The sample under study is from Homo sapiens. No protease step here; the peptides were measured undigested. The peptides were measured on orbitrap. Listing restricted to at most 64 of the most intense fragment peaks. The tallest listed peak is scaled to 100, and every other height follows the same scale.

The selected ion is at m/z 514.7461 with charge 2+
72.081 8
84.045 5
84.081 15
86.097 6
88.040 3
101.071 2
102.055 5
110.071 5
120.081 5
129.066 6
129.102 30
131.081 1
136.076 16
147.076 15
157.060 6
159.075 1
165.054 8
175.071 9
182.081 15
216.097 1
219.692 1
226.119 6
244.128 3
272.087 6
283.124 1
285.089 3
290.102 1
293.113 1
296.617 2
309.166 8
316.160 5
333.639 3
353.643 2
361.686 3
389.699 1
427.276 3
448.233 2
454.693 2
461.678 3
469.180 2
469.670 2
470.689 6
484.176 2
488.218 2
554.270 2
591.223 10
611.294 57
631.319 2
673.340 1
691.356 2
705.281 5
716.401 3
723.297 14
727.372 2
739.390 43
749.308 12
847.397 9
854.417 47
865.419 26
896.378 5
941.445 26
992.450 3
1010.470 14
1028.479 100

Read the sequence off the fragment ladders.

The precursor, m/z 514.7461 with charge state 2+, has neutral mass 1027.478 Da.

The y ions, taken from the C-terminus, build up from water plus a proton (19.018):
y1 182.081: +163.063 = Y
y2 285.089: +103.008 = C
y4 554.270: +269.181 = possibly L/I + R
y5 611.294: +57.024 = G
y6 739.390: +128.096 = K
y7 854.417: +115.027 = D
y8 941.445: +87.028 = S
Delta (MH+ - last y): 87.04 = S

The b series is read from the N-terminus and starts from a proton (1.007):
b2 175.071: +174.064 = possibly A + C, or S + S
b3 290.102: +115.031 = D
b(n) 631.319: +341.217 = an unread stretch
b(n) 847.397: +216.078 = possibly C + L/I, or D + T, or E + S
Interval from the last b ion to the full peptide (MH+ less H2O): 163.08 = Y

b 631.319 plus y 554.270 differs from the neutral mass plus two protons by 156.10 = R
b 631.319 plus y 285.089 differs from the neutral mass plus two protons by 113.08 = L/I

The spectrum matches SSDKGRLCY, whose calculated mass is 1027.476 Da. The ladders do not distinguish L from I.

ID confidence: firm, 99%
Explained peaks: 182.08 -> y1, 285.09 -> y2, 554.27 -> y4, 611.29 -> y5, 739.39 -> y6, 854.42 -> y7, 941.45 -> y8, 175.07 -> b2, 290.10 -> b3, 631.32 -> b6, 316.16 -> b6^2, 847.40 -> b8, 361.69 -> y6-NH3^2, 157.06 -> b2-H2O, 272.09 -> b3-H2O, 727.37 -> b7-NH3, 147.08 -> a2, 1028.48 -> prec, 244.13 -> DK internal, 84.08 -> imm. K-NH3, 86.10 -> imm. L/I, 88.04 -> imm. D, 136.08 -> imm. Y